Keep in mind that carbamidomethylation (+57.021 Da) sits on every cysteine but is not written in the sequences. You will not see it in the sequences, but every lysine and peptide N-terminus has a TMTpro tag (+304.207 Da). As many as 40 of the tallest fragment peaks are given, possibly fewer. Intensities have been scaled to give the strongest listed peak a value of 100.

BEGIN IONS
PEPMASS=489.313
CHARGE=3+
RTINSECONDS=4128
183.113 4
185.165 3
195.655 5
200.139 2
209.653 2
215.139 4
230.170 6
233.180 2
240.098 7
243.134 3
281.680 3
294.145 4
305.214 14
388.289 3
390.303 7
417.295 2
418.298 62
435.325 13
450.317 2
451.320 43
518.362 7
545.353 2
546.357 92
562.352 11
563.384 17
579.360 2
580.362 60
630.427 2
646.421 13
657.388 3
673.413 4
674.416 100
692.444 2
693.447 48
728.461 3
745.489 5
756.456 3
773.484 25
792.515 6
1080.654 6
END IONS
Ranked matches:
1. LQQVLEK - 99%
PTMs: only the fixed ones; Formula: C54[13C]14H118N12[15N]4O18; Monoisotopic mass: 1464.9161 Da; Explained intensity: 84%; Precursor neutral mass: 1464.917 Da
Labelled peaks:
mz,ion
215.139,int. LE-CO
243.134,int. LE
281.680,y2-H2O++
305.214,tag ion
390.303,a1
418.298,b1
451.320,y1
518.362,a2
546.357,b2
562.352,y2-H2O
580.362,y2
646.421,a3
657.388,b3-NH3
674.416,b3
693.447,y3
745.489,a4
756.456,b4-NH3
773.484,b4
792.515,y4

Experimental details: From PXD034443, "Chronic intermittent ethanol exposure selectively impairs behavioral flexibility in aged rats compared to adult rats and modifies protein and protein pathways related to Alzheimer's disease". Sample: Rattus norvegicus. Experimental condition: material: hippocampus; time: young adult (8 weeks old at start); tmt mix: ethanol gavage and water gavage rats; fraction: 11. Digestion enzyme: trypsin. Instrument: Q Exactive HF.